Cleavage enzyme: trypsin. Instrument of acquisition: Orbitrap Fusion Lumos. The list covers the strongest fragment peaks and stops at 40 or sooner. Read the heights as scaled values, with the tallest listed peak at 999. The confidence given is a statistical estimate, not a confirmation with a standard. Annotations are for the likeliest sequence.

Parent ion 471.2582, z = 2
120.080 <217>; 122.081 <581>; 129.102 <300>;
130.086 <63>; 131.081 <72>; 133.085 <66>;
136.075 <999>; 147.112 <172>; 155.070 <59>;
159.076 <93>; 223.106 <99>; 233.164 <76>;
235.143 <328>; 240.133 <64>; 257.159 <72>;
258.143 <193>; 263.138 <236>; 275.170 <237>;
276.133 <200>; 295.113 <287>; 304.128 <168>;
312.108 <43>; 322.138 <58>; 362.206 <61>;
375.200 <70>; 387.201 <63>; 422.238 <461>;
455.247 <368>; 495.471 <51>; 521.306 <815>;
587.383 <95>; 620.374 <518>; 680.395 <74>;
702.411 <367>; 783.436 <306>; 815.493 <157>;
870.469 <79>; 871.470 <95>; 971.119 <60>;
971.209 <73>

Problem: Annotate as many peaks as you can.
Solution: 147.112 y1 | 275.170 y2 | 422.238 y3 | 521.306 y4 | 620.374 y5 | 783.436 y6 | 870.469 y7 | 159.076 b2 | 322.138 b3 | 129.102 y1-H2O | 130.086 y1-NH3 | 257.159 y2-H2O | 258.143 y2-NH3 | 304.128 b3-H2O | 131.081 a2 | 235.143 int YV-CO | 263.138 int YV | 276.133 int FQ | 362.206 int YVV | 375.200 int VFQ | 120.080 immonium F | 136.075 immonium Y

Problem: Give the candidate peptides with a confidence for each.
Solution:
1. ASYVVFQK (secure)

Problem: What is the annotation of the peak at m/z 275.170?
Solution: m/z 275.170 is labelled y2, which refers to the last 2 residues (QK), charge 1+.